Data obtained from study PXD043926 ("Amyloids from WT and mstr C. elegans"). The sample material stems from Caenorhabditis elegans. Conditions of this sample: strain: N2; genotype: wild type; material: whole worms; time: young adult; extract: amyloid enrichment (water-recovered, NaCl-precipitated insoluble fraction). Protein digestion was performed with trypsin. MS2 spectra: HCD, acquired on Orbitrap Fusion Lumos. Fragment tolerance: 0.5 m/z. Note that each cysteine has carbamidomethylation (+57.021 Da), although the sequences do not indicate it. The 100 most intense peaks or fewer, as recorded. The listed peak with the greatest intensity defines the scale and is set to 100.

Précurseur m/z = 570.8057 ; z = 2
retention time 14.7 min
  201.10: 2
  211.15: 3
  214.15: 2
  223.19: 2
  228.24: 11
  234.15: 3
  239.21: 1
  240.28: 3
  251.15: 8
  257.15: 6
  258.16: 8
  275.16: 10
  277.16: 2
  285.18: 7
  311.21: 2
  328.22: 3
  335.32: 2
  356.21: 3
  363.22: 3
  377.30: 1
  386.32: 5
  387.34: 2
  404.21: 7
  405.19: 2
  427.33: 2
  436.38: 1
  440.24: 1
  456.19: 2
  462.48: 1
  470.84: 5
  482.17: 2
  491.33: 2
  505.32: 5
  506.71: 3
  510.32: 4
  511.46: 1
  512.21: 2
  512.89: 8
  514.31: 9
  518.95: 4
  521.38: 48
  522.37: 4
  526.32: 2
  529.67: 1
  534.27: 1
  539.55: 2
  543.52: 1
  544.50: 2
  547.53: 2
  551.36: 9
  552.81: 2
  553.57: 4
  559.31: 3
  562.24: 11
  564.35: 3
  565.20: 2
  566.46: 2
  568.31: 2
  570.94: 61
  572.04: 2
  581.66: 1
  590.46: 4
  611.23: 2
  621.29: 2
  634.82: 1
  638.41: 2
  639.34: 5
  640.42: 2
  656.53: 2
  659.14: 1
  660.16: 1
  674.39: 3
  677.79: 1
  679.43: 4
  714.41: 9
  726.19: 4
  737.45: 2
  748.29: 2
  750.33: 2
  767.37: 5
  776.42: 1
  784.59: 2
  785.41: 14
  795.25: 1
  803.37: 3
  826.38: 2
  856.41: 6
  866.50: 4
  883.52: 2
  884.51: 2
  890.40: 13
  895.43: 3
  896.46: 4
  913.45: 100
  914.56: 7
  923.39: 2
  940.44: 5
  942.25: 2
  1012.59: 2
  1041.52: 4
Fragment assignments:
- y(2)+ +QK, 275.16
- y(3)+ +E, 404.21
- y(4)+ +F, 551.36
- y(5)+ +Y, 714.41
- y(6)+ +A, 785.41
- y(7)+ +A, 856.41
- y(8)+ +G, 913.45
- y(9)+ +K, 1041.52
- y(9)++, 521.38
- b(2)+ +VK, 228.24
- b(3)+ +G, 285.18
- b(4)+ +A, 356.21
- b(5)+ +A, 427.33
- b(6)+ +Y, 590.46
- b(7)+ +F, 737.45
- b(8)+ +E, 866.50
- y(2)-NH3+, 258.16
- y(6)-H2O+, 767.37
- y(8)-H2O+, 895.43
- y(8)-NH3+, 896.46
- b(2)-NH3+, 211.15
- a(4)+, 328.22
- y(3)+ isotope, 405.19
- y(8)+ isotope, 914.56
Suggested sequence: VKGAAYFEQK (firm, 99%)
PTMs: none; Chemical formula: C53H81N13O15; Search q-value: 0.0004; From protein: Large ribosomal subunit protein uL13 (rpl-13A, Q27389); Residues: 162-171; Organism: Caenorhabditis elegans; Residues whose order the peaks leave open: Q9-K10